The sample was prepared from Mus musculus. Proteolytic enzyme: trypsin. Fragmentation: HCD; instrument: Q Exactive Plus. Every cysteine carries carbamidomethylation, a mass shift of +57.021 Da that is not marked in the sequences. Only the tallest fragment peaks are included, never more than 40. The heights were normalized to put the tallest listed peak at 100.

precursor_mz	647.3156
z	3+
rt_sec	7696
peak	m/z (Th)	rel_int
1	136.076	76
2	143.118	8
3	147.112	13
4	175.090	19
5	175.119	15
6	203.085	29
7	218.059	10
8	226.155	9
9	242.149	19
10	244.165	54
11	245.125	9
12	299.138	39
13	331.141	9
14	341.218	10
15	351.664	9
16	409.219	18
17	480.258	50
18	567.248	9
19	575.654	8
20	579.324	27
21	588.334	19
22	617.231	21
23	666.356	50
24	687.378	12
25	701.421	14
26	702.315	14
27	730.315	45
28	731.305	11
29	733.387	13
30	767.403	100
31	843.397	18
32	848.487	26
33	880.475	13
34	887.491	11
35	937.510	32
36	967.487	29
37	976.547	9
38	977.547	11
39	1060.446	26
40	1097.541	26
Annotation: 767.403 (y7), 136.076 (Y immonium), 666.356 (y6), 480.258 (y4), 730.315 (b6), 937.510 (y9), 579.324 (y5), 1060.446 (b9), 1097.541 (y10), 617.231 (b5), 843.397 (b7), 409.219 (y3), 175.119 (y1), 702.315 (a6), 218.059 (int(CG)), 341.218 (int(NII)), 245.125 (y2-17), 331.141 (int(ICG))
Suggested sequence: YSHDNIICGITSVAFSR, high
Modified residues: only the fixed ones
Precursor error: -0.4 ppm
Bonds covered: 11 of 16
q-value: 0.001
From protein: Guanine nucleotide-binding protein G(I)/G(S)/G(T) subunit beta-2 (Gnb2, P62880)
Species: Mus musculus
Neutral mass: 1938.925 Da
Peptide ends: one end was not made by the enzyme
Order not shown by the fragments: Y1-N5, F15-S16